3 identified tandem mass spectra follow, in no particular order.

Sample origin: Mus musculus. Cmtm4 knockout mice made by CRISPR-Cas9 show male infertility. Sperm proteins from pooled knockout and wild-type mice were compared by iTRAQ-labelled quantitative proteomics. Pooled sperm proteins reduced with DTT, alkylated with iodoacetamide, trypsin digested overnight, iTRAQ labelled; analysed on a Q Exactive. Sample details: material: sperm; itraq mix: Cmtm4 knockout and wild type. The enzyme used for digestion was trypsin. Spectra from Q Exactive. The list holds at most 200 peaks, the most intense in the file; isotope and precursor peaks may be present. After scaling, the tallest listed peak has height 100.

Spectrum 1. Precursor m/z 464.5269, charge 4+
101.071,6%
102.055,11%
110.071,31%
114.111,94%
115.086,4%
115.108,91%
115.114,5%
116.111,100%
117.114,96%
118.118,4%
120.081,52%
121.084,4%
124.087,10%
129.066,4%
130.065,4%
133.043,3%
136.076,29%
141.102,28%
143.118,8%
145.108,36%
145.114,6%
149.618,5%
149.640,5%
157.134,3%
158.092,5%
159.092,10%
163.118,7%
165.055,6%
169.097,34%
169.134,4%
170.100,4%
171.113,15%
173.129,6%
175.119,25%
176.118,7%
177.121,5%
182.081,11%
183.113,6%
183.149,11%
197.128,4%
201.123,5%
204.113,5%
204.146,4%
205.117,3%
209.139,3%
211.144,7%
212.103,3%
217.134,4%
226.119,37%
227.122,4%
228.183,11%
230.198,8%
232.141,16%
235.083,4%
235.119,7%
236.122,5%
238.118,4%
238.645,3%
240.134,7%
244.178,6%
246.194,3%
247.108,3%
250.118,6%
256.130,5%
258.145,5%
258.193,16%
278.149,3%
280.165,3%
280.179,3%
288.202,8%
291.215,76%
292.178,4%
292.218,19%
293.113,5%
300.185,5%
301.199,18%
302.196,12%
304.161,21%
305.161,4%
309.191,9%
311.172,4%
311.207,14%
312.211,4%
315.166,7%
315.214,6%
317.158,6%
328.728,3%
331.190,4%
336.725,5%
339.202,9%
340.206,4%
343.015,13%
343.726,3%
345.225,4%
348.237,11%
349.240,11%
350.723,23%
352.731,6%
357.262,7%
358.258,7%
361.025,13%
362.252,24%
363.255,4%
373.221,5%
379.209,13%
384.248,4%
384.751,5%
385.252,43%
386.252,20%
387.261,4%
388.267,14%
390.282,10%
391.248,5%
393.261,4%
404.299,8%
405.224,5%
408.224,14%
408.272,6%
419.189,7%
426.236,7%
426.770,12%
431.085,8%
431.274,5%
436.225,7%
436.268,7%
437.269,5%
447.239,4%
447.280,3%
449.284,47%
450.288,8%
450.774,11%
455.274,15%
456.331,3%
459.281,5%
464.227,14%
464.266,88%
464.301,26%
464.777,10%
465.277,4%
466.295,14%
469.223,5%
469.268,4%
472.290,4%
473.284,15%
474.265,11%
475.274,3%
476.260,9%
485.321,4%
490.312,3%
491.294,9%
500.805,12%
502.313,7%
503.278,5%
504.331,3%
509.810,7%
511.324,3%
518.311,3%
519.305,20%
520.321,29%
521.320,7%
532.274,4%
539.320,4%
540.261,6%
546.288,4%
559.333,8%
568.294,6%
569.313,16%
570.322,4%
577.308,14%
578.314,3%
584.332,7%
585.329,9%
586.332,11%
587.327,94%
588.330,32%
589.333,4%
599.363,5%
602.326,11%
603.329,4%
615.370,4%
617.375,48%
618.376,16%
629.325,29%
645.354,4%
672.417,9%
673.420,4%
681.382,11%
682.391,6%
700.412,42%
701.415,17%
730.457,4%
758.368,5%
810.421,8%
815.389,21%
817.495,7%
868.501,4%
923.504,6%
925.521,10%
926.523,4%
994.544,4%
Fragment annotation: 291.22 [y1 +K(+144.10)]; 362.25 [y2 +A]; 449.28 [y3 +S]; 520.32 [y4 +A]; 617.38 [y5 +P]; 309.19 [y5++]; 730.46 [y6 +L]; 817.50 [y7 +S]; 258.19 [b1 +(+144.10)-L]; 315.21 [b2 +G]; 473.28 [b4 +AS]; 587.33 [b5 +N]; 700.41 [b6 +L]; 868.50 [b8 +PA]; 925.52 [b9 +G]; 345.23 [y2-NH3]; 431.27 [y3-H2O]; 502.31 [y4-H2O]; 599.36 [y5-H2O]; 300.19 [y5-H2O++]; 455.27 [b4-H2O]; 569.31 [b5-H2O]; 230.20 [a1]; 358.26 [a3]; 559.33 [a5]; 672.42 [a6]; 226.12 [PAG internal]; 238.12 [PAS-H2O internal]; 240.13 [GIS-H2O internal]; 256.13 [PAS internal]; 258.15 [GIS internal]; 315.17 [SNL internal]; 339.20 [LPAG internal]; 426.24 [PAGIS internal]; 539.32 [PAGISL internal]; 145.11 [tag ion]; 114.11 [reporter ion]; 115.11 [reporter ion]; 115.11 [reporter ion]; 116.11 [reporter ion]; 117.11 [reporter ion]; 118.12 [reporter ion isotope]; 227.12 [PAG internal isotope]; 292.22 [y1 isotope]; 340.21 [LPAG internal isotope]; 363.26 [y2 isotope]; 450.29 [y3 isotope]; 521.32 [y4 isotope]; 588.33 [b5 isotope]; 589.33 [b5 2nd isotope]; 618.38 [y5 isotope]; 673.42 [a6 isotope]; 701.42 [b6 isotope]; 926.52 [b9 isotope]
Rank 1: (+144.10)-LGASNLPAGISLPASAK(+144.10) [99%]
Mods: an iTRAQ 4-plex tag on the N-terminus and an iTRAQ 4-plex tag on K17
Monoisotopic mass: 1854.0818 Da
Explained intensity: 46%
Bonds covered: 14 of 16

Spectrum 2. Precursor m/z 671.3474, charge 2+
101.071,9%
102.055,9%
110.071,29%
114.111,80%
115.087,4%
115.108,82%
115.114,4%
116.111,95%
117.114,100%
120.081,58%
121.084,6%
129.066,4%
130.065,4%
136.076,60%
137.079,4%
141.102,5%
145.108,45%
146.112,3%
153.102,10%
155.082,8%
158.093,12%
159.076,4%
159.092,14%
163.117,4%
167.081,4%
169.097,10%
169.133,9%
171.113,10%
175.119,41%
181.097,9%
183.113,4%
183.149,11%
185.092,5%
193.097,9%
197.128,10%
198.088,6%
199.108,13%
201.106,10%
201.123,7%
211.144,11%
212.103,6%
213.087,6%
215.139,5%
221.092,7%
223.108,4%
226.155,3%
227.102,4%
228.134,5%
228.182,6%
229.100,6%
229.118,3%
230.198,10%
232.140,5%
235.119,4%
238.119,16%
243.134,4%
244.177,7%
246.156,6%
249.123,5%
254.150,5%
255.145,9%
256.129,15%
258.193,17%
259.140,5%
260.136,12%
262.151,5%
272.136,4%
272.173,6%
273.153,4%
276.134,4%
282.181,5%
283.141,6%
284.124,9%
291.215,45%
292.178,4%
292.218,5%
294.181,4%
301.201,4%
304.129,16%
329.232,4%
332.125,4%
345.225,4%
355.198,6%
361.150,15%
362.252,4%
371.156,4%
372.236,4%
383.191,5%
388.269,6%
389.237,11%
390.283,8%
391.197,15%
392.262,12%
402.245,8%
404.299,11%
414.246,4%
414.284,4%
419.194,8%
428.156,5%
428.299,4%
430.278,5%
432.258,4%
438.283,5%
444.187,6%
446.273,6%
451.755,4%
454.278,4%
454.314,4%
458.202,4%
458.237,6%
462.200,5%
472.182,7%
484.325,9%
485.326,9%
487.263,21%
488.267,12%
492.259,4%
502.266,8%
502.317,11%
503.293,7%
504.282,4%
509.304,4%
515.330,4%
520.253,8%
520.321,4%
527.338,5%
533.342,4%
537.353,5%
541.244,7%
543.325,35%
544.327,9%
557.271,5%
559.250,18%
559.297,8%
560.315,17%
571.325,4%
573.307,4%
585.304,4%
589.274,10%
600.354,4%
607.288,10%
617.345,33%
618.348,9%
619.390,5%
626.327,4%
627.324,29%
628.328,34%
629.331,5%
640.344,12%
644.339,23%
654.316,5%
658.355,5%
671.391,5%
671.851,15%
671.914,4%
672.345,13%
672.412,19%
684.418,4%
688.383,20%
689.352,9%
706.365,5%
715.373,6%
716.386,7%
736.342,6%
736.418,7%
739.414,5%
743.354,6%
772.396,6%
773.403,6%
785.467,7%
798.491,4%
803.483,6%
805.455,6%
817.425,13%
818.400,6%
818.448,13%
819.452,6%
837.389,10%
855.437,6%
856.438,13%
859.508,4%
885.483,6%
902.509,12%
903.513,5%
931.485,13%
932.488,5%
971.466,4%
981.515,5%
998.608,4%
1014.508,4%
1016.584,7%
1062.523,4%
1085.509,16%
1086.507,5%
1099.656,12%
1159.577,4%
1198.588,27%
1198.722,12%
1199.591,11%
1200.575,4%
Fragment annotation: 175.12 [y1 +R]; 627.32 [y5]; 855.44 [y7 +ID]; 258.19 [b1 +(+144.10)-L]; 372.24 [b2 +N]; 487.26 [b3 +D]; 715.37 [b5 +ID]; 772.40 [b6 +G]; 158.09 [y1-NH3]; 259.14 [y2-NH3]; 230.20 [a1]; 120.08 [Imm-F]; 145.11 [tag ion]; 114.11 [reporter ion]; 115.11 [reporter ion]; 115.11 [reporter ion]; 116.11 [reporter ion]; 117.11 [reporter ion]; 121.08 [Imm-F isotope]; 146.11 [tag ion isotope]; 488.27 [b3 isotope]
Rank 1: (+144.10)-LNDIDGFFTR [95%]
Mods: an iTRAQ 4-plex tag on the N-terminus
Monoisotopic mass: 1340.6847 Da
Explained intensity: 30%
Bonds covered: 6 of 9

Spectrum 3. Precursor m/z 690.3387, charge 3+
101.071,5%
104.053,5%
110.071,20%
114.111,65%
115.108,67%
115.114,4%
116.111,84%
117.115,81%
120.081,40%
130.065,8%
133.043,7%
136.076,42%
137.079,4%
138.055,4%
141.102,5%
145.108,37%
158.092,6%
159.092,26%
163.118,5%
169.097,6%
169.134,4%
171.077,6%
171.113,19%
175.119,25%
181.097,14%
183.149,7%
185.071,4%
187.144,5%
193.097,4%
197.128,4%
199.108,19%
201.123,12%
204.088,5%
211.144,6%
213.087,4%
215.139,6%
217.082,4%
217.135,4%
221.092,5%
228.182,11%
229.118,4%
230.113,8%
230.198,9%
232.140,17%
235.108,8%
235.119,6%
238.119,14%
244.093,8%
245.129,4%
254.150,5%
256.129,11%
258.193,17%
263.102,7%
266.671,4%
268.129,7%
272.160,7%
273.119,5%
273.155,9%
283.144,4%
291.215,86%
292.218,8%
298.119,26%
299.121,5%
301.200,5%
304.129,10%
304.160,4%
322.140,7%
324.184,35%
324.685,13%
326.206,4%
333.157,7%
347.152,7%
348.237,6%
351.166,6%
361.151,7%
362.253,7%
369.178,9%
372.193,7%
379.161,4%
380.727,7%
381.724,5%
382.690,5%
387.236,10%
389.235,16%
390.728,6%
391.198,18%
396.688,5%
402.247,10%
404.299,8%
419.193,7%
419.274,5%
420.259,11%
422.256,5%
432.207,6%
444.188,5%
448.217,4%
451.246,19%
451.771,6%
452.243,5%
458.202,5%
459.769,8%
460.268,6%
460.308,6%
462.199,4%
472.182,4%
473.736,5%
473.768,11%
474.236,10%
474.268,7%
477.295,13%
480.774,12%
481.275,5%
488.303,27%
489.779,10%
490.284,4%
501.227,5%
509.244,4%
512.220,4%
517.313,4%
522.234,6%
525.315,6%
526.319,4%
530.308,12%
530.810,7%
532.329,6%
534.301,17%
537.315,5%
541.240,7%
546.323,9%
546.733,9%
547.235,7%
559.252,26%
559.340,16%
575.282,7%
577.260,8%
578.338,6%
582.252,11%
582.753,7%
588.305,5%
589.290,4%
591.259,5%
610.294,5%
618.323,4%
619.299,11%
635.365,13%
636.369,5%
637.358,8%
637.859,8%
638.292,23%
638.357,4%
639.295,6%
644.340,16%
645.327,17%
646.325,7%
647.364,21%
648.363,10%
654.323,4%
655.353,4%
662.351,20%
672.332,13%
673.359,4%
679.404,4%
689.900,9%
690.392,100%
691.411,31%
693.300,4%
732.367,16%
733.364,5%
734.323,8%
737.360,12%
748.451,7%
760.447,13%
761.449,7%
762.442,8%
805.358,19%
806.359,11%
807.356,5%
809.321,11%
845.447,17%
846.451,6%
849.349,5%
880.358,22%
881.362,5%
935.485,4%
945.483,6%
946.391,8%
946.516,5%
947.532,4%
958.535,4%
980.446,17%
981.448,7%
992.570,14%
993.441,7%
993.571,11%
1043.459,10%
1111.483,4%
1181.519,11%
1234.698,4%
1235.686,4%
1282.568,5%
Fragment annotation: 175.12 [y1 +R]; 181.10 [y3++ +AD]; 645.33 [y6 +NAV]; 732.37 [y7 +S]; 845.45 [y8 +L]; 958.54 [y9 +I]; 509.24 [b3 +(+144.10)-YSN]; 638.29 [b4 +E]; 737.36 [b5 +V]; 980.45 [b7 +QD]; 1111.48 [b8 +M]; 158.09 [y1-NH3]; 273.12 [y2-NH3]; 610.29 [a4]; 101.07 [Imm-Q]; 104.05 [Imm-M]; 136.08 [Imm-Y]; 145.11 [tag ion]; 114.11 [reporter ion]; 115.11 [reporter ion]; 115.11 [reporter ion]; 116.11 [reporter ion]; 117.12 [reporter ion]; 137.08 [Imm-Y isotope]; 639.30 [b4 isotope]; 646.33 [y6 isotope]; 733.36 [y7 isotope]; 846.45 [y8 isotope]; 981.45 [b7 isotope]
Rank 1: (+144.10)-YSNEVQDMILSNAVADR [90%]
Mods: an iTRAQ 4-plex tag on the N-terminus
Monoisotopic mass: 2068.0017 Da
Explained intensity: 26%
Bonds covered: 10 of 16